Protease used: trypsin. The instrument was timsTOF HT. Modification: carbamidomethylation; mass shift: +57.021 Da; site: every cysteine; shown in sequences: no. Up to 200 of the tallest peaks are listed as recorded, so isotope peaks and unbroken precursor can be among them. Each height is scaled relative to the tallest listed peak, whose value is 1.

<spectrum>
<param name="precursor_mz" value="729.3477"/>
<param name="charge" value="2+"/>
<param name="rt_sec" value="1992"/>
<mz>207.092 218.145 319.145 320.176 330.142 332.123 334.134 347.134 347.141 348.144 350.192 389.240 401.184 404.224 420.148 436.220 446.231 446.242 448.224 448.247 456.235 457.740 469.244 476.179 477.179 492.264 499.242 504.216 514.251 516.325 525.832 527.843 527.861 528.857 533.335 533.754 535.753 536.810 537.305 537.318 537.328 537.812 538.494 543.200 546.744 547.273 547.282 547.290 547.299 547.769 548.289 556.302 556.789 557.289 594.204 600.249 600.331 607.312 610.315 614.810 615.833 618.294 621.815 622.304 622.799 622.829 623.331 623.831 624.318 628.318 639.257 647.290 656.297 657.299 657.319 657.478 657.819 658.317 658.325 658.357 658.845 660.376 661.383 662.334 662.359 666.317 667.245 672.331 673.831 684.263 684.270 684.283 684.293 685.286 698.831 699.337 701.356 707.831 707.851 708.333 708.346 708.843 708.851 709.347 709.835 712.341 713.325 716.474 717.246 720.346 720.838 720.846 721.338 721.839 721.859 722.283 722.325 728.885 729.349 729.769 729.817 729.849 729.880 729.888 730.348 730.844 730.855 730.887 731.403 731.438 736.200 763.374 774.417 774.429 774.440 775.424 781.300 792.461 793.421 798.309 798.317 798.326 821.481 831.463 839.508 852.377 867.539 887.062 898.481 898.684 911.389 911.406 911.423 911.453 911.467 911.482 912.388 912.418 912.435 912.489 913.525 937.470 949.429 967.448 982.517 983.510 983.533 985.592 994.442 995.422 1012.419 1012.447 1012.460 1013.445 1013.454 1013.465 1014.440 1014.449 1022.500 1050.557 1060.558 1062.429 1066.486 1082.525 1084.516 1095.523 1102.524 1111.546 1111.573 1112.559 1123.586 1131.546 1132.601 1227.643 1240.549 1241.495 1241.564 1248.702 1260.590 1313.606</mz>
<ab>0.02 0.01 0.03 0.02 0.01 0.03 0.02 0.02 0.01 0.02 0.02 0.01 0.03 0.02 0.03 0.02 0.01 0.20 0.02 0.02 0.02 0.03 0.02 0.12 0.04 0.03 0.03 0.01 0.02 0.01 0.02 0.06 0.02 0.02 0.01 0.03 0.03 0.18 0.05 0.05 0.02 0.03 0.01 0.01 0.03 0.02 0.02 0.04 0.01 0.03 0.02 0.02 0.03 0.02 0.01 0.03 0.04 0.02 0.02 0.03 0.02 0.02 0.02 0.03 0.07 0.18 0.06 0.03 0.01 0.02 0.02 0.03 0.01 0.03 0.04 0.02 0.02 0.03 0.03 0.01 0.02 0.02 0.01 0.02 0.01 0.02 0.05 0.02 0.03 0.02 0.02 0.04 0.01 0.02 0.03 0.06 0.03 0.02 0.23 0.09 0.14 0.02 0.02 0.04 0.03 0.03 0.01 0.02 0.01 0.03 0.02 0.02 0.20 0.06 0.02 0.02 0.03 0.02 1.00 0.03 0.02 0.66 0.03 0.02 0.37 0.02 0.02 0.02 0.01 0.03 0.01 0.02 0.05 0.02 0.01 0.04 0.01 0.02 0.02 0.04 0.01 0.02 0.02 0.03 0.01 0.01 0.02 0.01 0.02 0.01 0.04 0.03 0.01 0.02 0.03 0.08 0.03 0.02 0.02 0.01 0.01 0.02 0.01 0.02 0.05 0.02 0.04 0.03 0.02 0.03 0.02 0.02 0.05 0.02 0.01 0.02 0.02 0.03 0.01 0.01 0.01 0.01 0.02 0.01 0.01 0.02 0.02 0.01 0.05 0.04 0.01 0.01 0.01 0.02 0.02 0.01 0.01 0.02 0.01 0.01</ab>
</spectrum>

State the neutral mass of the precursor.
Take the m/z, subtract 1.00728, multiply what remains by 2, and you get 1456.681 Da.

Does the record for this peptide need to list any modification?
Yes; carbamylation on the N-terminus.

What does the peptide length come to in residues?
Its length is 13 residues.

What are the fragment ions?
y4 = 446.242, y5 +T = 547.290, y6 +I = 660.376, y7 +N = 774.417, y8 +H = 911.482, y8 2+ = 456.235, y9 +A = 982.517, y10 +E = 1111.573, y11 2+ +M = 621.815, y12 2+ +A = 657.319, b3 +[Carbamyl]-TAM = 347.134, b4 +E = 476.179, b6 +AH = 684.283, b7 +N = 798.326, b8 +I = 911.406, b9 +T = 1012.460, b11 +PM = 1240.549, b12 2+ +A = 656.297, y10-H2O 2+ = 547.273, y10-NH3 2+ = 547.769, b7-NH3 = 781.300, b9-H2O = 994.442, b9-NH3 = 995.422, b10-NH3 2+ = 546.744, b12-H2O 2+ = 647.290, a3 = 319.145, p-H2O 2+ = 720.346, p-NH3 2+ = 720.838, p 2+ = 729.349, TPMA internal = 401.184, b4 isotope = 477.179, y5 isotope = 548.289, y12 2+ isotope = 657.819, y12 2+ 2nd isotope = 658.317, y12 2+ 2nd isotope = 658.325, y6 isotope = 661.383, b6 isotope = 685.286, p-H2O 2+ isotope = 720.846, p 2+ isotope = 729.849, p 2+ 2nd isotope = 730.348, p 2+ 3rd isotope = 730.844, p 2+ 3rd isotope = 730.855, y7 isotope = 775.424, b9 isotope = 1013.465

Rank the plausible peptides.
[Carbamyl]-TAMEAHNITPMAK
Reliability: 85%
Alternatives: none close